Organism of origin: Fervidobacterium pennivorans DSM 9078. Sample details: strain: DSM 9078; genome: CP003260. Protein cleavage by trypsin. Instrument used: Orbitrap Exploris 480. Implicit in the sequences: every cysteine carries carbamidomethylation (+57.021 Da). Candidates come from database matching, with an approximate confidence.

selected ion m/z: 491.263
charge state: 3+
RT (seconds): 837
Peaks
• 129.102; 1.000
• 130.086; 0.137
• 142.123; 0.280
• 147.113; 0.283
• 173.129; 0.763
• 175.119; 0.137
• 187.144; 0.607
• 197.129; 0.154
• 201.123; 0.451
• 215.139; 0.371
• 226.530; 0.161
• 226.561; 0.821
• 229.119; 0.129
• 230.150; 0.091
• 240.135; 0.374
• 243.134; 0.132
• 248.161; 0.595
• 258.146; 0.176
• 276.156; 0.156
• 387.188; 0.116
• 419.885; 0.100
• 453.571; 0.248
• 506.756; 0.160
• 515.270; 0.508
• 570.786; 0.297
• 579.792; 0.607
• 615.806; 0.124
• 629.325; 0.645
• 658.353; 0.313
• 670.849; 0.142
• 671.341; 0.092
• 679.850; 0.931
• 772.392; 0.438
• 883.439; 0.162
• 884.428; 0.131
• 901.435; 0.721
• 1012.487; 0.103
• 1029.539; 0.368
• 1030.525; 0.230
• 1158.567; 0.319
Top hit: ITVEKENPREEK
Confidence: 0.99
Mods: none | Monoisotopic mass: 1470.7678 Da | Matched intensity: 75% | Bonds covered: 9 of 11 | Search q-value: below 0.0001 | Precursor neutral mass: 1470.767 Da | Order not shown by the fragments: P8-E10
Fragment annotation: y1-H2O (129.102), y11^2 (679.850), internal TV-CO (173.129), y7 (901.435), y10^2 (629.325), a2 (187.144), y9^2 (579.792), y8^2 (515.270), internal TV (201.123), y6 (772.392), b2 (215.139), y8 (1029.539), y9 (1158.567), y5 (658.353), y9-H2O^2 (570.786), y1 (147.113), y11^3 (453.571), y2-H2O (258.146), y8-NH3^2 (506.756), y2 (276.156), b2-H2O (197.129), y11-H2O^2 (670.849), y1-NH3 (130.086), internal VE (229.119), y3-H2O (387.188), y10^3 (419.885), y11-NH3^2 (671.341)